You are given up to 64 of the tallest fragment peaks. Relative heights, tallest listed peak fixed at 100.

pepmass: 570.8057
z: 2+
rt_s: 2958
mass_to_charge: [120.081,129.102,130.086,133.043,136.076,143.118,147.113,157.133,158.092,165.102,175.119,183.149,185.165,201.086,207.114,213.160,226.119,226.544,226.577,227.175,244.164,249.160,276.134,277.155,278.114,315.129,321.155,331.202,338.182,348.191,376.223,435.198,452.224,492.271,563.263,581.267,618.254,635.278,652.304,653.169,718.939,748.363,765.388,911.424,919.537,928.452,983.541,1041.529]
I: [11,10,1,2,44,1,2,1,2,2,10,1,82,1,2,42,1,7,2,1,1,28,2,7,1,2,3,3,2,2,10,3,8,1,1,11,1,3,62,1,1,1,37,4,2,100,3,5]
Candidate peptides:
#1 VIYIAENYR (prob. 0.99)
Modified residues: none; Matched intensity: 89%; Backbone bonds with an ion: 8 of 8; Protein: Dehydrogenase (Ferpe_0297, H9UA95); Residues: 125-133; Taxon: Fervidobacterium pennivorans; Precursor neutral mass: 1139.597 Da; Order taken from the database: none
Fragment assignments: 175.12: y1, 338.18: y2, 452.22: y3, 581.27: y4, 652.30: y5, 765.39: y6, 928.45: y7, 1041.53: y8, 213.16: b2, 376.22: b3, 158.09: y1-NH3, 321.16: y2-NH3, 435.20: y3-NH3, 635.28: y5-NH3, 748.36: y6-NH3, 911.42: y7-NH3, 185.17: a2, 201.09: internal AE, 249.16: internal IY-CO, 277.16: internal IY, 278.11: internal NY, 315.13: internal AEN, 348.19: internal YIA, 136.08: Imm-Y

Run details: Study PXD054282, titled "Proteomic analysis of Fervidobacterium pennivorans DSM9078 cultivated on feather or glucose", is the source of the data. Organism: Fervidobacterium pennivorans DSM 9078. The sample: strain: DSM 9078; genome: CP003260. Proteins were proteolysed with trypsin. Which instrument? Orbitrap Exploris 480.